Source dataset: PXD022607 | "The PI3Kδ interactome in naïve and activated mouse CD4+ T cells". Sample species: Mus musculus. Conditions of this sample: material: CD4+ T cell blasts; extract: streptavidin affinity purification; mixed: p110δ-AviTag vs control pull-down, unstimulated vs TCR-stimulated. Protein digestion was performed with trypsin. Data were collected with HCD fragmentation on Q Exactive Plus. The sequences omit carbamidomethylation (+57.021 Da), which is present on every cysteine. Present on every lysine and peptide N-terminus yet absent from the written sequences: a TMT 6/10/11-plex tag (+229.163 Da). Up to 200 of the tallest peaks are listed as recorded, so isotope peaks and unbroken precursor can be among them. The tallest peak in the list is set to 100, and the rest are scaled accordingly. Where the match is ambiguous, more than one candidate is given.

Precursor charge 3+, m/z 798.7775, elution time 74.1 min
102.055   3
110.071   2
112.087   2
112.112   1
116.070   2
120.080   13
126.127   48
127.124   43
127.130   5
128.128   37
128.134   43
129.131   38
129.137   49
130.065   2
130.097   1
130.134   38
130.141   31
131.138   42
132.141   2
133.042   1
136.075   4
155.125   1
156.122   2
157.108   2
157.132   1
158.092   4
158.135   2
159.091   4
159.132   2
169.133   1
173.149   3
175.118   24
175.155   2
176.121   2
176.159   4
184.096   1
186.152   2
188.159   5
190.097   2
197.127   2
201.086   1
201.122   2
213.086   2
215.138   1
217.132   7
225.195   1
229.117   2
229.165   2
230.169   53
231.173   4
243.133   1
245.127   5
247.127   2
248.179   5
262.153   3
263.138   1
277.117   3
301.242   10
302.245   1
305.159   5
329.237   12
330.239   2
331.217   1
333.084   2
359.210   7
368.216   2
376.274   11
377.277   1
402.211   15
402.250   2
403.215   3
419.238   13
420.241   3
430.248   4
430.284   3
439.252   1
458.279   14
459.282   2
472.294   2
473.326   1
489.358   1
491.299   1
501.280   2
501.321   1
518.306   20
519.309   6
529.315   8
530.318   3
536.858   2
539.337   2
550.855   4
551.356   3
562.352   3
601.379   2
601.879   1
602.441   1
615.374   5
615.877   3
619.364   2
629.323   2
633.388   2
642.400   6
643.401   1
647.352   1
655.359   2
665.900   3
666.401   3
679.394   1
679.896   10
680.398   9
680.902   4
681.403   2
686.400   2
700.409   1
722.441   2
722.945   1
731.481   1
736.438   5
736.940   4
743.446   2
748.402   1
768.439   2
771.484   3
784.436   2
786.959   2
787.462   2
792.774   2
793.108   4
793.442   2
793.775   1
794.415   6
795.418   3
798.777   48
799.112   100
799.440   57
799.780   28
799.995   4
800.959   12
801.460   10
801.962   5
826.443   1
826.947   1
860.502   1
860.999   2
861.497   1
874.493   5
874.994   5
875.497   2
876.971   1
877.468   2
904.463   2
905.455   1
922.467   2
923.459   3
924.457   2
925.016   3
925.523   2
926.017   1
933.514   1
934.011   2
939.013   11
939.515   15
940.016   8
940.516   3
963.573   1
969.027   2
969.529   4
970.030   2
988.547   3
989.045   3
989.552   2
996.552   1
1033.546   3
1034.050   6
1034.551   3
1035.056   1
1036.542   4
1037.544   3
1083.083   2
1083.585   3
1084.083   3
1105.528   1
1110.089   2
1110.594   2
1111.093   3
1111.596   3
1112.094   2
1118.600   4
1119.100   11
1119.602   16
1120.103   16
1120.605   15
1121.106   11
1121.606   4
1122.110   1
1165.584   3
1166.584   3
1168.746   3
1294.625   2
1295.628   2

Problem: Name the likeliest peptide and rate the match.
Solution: VEALTKEELEFEVPFR
Confidence: 99%

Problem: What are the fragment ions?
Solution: y1 = 175.118, y3 = 419.238, y4 = 518.306, y5 = 647.352, y6 = 794.415, y7 = 923.459, y8 = 1036.542, y9 = 1165.584, y10 = 1294.625, y11²⁺ = 826.443, y12²⁺ = 876.971, y13²⁺ = 933.514, y14²⁺ = 969.027, y15²⁺ = 1033.546, b1 = 329.237, b2 = 458.279, b3 = 529.315, b4 = 642.400, b5 = 743.446, b6²⁺ = 550.855, b7²⁺ = 615.374, b8²⁺ = 679.896, b9²⁺ = 736.438, b10²⁺ = 800.959, b11²⁺ = 874.493, b12²⁺ = 939.013, b13²⁺ = 988.547, y1-H2O = 157.108, y1-NH3 = 158.092, y2-NH3 = 305.159, y3-NH3 = 402.211, y4-NH3 = 501.280, y7-H2O = 905.455, a1 = 301.242, a2 = 430.284, a3 = 501.321, p-H2O³⁺ = 792.774, p-NH3³⁺ = 793.108, p³⁺ = 798.777, internal VP-CO = 169.133, internal VP = 197.127, internal EA = 201.086, internal EV-CO = 201.122, internal LT = 215.138, internal PF-CO = 217.132, internal EV = 229.117, internal EL = 243.133, internal PF = 245.127, internal EF = 277.117, immonium E = 102.055, immonium R-NH3 = 112.087, immonium F = 120.080, tag ion = 230.169, reporter ion = 126.127, reporter ion = 127.124, reporter ion = 127.130, reporter ion = 128.128, reporter ion = 128.134, reporter ion = 129.131, reporter ion = 129.137, reporter ion = 130.134, reporter ion = 130.141, reporter ion = 131.138, reporter ion iso1 = 132.141, y1 iso1 = 176.121, tag ion iso1 = 231.173, a1 iso1 = 302.245, b1 iso1 = 330.239, y3-NH3 iso1 = 403.215, y3 iso1 = 420.241, b2 iso1 = 459.282, y4 iso1 = 519.309, b3 iso1 = 530.318, b6²⁺ iso1 = 551.356, b7²⁺ iso1 = 615.877, b4 iso1 = 643.401, b8²⁺ iso1 = 680.398, b8²⁺ iso2 = 680.902, b8²⁺ iso3 = 681.403, b9²⁺ iso1 = 736.940, p-NH3³⁺ iso1 = 793.442, p-NH3³⁺ iso2 = 793.775, y6 iso1 = 795.418, p³⁺ iso1 = 799.112, p³⁺ iso2 = 799.440, p³⁺ iso3 = 799.780, b10²⁺ iso1 = 801.460, b10²⁺ iso2 = 801.962, y11²⁺ iso1 = 826.947, b11²⁺ iso1 = 874.994, b11²⁺ iso2 = 875.497, y12²⁺ iso1 = 877.468, y7 iso1 = 924.457, y13²⁺ iso1 = 934.011, b12²⁺ iso1 = 939.515, b12²⁺ iso2 = 940.016, b12²⁺ iso3 = 940.516, y14²⁺ iso1 = 969.529, y14²⁺ iso2 = 970.030, b13²⁺ iso1 = 989.045, b13²⁺ iso2 = 989.552, y15²⁺ iso1 = 1034.050, y15²⁺ iso2 = 1034.551, y15²⁺ iso3 = 1035.056, y8 iso1 = 1037.544, y9 iso1 = 1166.584, y10 iso1 = 1295.628

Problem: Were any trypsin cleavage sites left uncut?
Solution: Missed after K6; count 1.

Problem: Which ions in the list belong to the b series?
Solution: b1, b2, b3, b4, b5, b6, b7, b8, b9, b10, b11, b12 and b13.

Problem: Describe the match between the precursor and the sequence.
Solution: Calc. m/z 798.7822, error -5.9 ppm.

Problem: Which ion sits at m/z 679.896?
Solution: The signal at m/z 679.896 corresponds to b8²⁺, namely the first 8 residues (VEALTKEE), charge 2+.